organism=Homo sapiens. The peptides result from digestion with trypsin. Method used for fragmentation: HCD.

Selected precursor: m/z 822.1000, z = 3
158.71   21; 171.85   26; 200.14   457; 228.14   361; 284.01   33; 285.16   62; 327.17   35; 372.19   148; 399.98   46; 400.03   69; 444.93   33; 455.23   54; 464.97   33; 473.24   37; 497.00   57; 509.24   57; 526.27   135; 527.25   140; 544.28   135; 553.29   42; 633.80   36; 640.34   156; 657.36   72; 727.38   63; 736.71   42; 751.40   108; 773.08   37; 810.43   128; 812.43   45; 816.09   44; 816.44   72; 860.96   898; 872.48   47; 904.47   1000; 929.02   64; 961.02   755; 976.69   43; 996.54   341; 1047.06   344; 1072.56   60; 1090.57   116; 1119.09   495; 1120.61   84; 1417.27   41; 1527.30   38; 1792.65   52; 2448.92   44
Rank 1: NLGSTALSPYPTAISGLQSQRM(+15.99)R
How sure: highly likely
Mods: oxidation on M22; Calculated monoisotopic mass: 2463.2540 Da; Precursor error: +9.8 ppm; Bonds covered: 8 of 22; Protein: Voltage-dependent L-type calcium channel subunit beta-4 (CACNB4, O00305); Residues: 417-439; Taxon: Homo sapiens; Precursor neutral mass: 2463.278 Da; Order taken from the database: N1-L2, Y10-R23
Identified fragments:
158.71   21 = ?; 171.85   26 = ?; 200.14   457 = a2; 228.14   361 = b2; 284.01   33 = ?; 285.16   62 = b3; 327.17   35 = ?; 372.19   148 = b4; 399.98   46 = ?; 400.03   69 = ?; 444.93   33 = ?; 455.23   54 = b5-H2O; 464.97   33 = ?; 473.24   37 = b5; 497.00   57 = ?; 509.24   57 = ?; 526.27   135 = b6-H2O; 527.25   140 = b6-NH3; 544.28   135 = b6; 553.29   42 = ?; 633.80   36 = ?; 640.34   156 = b7-NH3; 657.36   72 = b7; 727.38   63 = b8-NH3; 736.71   42 = ?; 751.40   108 = ?; 773.08   37 = ?; 810.43   128 = ?; 812.43   45 = y14++; 816.09   44 = ?; 816.44   72 = ?; 860.96   898 = y15++; 872.48   47 = y16-CH4SO++; 904.47   1000 = y16++; 929.02   64 = y17-CH4SO++; 961.02   755 = y17++; 976.69   43 = ?; 996.54   341 = y18++; 1047.06   344 = y19++; 1072.56   60 = ?; 1090.57   116 = y20++; 1119.09   495 = y21++; 1120.61   84 = ?; 1417.27   41 = ?; 1527.30   38 = ?; 1792.65   52 = ?; 2448.92   44 = ?